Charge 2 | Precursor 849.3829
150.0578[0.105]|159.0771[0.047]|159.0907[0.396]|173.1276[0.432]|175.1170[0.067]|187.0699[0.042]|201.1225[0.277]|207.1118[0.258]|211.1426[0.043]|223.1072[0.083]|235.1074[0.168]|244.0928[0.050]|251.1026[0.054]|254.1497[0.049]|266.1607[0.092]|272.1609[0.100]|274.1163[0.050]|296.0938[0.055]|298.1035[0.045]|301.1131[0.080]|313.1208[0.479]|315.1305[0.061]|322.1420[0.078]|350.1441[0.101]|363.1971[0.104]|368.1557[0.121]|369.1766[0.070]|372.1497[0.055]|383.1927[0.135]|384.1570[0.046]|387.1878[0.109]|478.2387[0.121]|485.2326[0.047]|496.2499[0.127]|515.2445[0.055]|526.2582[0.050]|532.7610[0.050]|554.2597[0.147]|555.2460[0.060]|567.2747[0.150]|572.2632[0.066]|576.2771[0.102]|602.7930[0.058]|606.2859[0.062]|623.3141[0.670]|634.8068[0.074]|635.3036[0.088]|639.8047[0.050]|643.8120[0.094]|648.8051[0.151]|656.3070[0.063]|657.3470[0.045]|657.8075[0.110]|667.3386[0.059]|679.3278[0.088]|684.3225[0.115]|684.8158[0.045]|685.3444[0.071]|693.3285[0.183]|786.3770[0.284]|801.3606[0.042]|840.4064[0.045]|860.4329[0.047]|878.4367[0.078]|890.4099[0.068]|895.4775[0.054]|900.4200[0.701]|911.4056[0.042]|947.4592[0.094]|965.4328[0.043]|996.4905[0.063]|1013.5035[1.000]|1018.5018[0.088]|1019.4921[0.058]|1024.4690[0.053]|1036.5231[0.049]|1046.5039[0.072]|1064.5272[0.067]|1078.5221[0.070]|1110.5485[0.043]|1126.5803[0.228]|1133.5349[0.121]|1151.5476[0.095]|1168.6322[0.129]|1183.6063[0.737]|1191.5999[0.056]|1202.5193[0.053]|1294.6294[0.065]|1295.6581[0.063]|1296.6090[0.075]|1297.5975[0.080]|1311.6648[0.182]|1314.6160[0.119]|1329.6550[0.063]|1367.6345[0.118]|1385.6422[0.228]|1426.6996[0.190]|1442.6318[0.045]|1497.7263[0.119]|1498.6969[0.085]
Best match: ETHKPLGDWSYAYM (confidence 99%)
Precursor error: -2.5 ppm
Share of listed intensity explained: 29%
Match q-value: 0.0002
Source protein: Delta-1-pyrroline-5-carboxylate dehydrogenase, mitochondrial (ALDH4A1, P30038)
Measured neutral mass: 1696.751 Da
Order not shown by the fragments: E1-H3, P5-D8
Identified fragments: 150.0578 is y1 +M; 313.1208 is y2 +Y; 384.1570 is y3 +A; 1202.5193 is y10; 368.1557 is b3 +ETH; 496.2499 is b4 +K; 878.4367 is b8; 532.7610 is b9²⁺ +W; 1151.5476 is b10 +S; 576.2771 is b10²⁺; 1314.6160 is b11 +Y; 657.8075 is b11²⁺; 1385.6422 is b12 +A; 693.3285 is b12²⁺; 350.1441 is b3-H2O; 478.2387 is b4-H2O; 860.4329 is b8-H2O; 1046.5039 is b9-H2O; 1133.5349 is b10-H2O; 567.2747 is b10-H2O²⁺; 1296.6090 is b11-H2O; 1297.5975 is b11-NH3; 648.8051 is b11-H2O²⁺; 1367.6345 is b12-H2O; 684.3225 is b12-H2O²⁺; 684.8158 is b12-NH3²⁺; 322.1420 is internal-SYA; 383.1927 is internal-PLGD; 656.3070 is internal-PLGDWS; 159.0907 is imm. W

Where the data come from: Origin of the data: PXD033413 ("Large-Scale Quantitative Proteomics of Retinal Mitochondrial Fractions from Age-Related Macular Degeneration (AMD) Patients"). Sample species: Homo sapiens. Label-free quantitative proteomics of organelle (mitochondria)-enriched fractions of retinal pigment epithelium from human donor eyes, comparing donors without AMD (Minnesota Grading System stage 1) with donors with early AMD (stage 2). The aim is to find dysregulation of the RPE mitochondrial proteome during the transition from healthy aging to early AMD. The digestion used trypsin. These spectra were measured on Orbitrap Fusion Lumos.